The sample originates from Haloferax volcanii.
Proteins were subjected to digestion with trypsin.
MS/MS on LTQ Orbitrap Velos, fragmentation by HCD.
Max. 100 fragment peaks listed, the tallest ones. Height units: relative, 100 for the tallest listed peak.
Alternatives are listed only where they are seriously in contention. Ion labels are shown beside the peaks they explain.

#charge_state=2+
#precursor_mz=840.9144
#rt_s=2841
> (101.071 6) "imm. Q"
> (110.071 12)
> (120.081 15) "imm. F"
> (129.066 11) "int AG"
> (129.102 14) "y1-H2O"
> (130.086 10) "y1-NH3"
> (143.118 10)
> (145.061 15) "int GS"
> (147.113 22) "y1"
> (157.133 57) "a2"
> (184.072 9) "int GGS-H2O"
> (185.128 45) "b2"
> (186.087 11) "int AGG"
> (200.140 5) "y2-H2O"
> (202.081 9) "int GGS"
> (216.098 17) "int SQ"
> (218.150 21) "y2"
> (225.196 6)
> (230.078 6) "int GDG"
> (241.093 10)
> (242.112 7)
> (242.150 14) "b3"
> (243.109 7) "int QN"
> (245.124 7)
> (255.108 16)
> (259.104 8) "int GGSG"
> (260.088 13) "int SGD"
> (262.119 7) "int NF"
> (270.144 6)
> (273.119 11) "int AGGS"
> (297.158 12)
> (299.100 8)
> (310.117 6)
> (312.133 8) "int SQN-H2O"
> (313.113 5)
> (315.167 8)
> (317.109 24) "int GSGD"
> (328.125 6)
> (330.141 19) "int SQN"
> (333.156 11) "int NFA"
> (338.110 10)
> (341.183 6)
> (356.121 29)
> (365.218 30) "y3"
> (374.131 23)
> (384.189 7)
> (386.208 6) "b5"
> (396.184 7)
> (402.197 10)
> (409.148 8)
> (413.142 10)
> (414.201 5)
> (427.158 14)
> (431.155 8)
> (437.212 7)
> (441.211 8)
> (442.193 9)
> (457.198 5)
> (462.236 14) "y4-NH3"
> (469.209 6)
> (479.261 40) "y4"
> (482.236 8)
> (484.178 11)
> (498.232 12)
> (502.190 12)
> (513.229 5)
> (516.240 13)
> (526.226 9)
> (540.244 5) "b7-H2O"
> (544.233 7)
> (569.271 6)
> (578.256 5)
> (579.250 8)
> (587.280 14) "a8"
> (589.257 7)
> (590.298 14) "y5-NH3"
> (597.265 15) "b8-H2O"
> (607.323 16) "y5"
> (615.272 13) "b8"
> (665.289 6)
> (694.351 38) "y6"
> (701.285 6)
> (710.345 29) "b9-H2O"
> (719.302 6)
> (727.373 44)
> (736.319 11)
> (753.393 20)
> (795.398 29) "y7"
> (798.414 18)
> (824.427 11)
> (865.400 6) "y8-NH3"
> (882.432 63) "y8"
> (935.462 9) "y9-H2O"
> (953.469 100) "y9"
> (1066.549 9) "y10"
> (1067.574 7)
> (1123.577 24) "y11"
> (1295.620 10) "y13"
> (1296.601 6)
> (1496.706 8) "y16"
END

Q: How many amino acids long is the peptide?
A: Residues: 18.

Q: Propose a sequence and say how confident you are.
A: IAGGSGDGIASTSQNFAK [99%]

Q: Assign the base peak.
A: m/z 953.469 = y9; the last 9 residues (ASTSQNFAK), charge 1+.